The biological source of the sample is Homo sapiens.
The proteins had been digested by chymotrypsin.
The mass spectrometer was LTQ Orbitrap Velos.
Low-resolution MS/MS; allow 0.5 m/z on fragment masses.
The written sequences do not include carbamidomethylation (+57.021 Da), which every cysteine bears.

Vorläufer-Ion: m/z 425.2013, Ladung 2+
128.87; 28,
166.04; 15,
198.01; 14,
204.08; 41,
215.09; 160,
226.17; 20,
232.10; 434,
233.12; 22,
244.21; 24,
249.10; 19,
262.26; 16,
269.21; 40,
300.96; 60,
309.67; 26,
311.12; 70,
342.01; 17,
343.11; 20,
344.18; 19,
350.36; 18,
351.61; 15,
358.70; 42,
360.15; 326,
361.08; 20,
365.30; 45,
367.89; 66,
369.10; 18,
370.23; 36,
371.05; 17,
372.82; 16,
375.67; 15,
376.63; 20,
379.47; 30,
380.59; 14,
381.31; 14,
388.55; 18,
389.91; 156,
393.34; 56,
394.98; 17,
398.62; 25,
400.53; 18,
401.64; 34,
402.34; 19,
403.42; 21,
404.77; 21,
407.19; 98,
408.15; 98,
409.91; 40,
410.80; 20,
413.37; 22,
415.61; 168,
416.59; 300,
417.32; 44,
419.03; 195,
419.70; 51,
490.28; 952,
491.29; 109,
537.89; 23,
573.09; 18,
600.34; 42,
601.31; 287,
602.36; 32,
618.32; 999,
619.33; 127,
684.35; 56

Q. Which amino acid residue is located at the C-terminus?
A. Methionine, i.e. M.

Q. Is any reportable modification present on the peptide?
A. Yes, list oxidation on M7.

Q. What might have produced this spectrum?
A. ACQPKVM(ox) [98%]

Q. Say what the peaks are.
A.
- y3, 393.34
- y4, 490.28
- y5, 618.32
- y5²⁺, 309.67
- y6²⁺, 389.91
- b2, 232.10
- b3, 360.15
- b6, 684.35
- y5-H2O, 600.34
- y5-NH3, 601.31
- b2-NH3, 215.09
- a2, 204.08
- p-H2O²⁺, 416.59
- b3 isotope, 361.08
- y4 isotope, 491.29
- y5-NH3 isotope, 602.36
- y5 isotope, 619.33

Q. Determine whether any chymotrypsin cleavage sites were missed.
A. Zero.

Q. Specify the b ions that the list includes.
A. b2, b3 and b6.

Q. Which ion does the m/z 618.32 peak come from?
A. It is y5 at m/z 618.32: the last 5 residues (QPKVM), charge 1+.